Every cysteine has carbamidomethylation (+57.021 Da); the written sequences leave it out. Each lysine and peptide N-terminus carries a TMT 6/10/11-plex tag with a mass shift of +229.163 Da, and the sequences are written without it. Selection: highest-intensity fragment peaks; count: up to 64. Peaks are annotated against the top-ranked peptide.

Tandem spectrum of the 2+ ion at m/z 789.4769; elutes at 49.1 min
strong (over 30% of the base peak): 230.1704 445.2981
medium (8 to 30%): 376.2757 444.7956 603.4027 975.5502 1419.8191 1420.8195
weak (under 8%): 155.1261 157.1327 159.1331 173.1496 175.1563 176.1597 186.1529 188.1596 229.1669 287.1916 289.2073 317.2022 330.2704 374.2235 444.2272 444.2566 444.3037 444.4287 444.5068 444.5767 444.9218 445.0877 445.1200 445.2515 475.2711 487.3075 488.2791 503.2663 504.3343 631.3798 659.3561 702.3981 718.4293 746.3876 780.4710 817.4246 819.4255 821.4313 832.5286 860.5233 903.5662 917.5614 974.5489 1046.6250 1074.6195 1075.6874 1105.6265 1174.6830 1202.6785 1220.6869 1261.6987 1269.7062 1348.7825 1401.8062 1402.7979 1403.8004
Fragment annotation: 230.17 is cleaved tag; 975.55 is b5; 603.40 is y3; 376.28 is y1; 504.33 is y2; 503.27 is b3; 718.43 is y4; 1202.68 is b7; 317.20 is b1; 1074.62 is b6; 488.28 is b5^2; 860.52 is b4; 289.21 is a1; 832.53 is a4; 475.27 is a3; 487.31 is y2-NH3; 374.22 is b2; 1046.63 is a6; 1075.69 is y5; 1174.68 is a7; 631.38 is y7^2; 780.47 is prec-H2O^2; 659.36 is GEKD internal
Rank 1: SGEKDVQK
Estimated probability: 0.99
Molecular formula: C60[13C]12H123N14[15N]3O21
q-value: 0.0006
Precursor neutral mass: 1576.939 Da
Termini: one end was not made by the enzyme
Stretches of unproven order: none

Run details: Taxonomy: Homo sapiens. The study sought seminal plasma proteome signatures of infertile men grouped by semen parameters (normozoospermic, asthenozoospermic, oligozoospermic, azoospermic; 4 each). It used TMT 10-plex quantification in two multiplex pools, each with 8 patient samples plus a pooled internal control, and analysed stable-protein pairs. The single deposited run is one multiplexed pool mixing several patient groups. Sample conditions: material: seminal plasma. Protease used: trypsin. The peptide ions were fragmented by HCD; the mass spectrometer was LTQ Orbitrap Velos.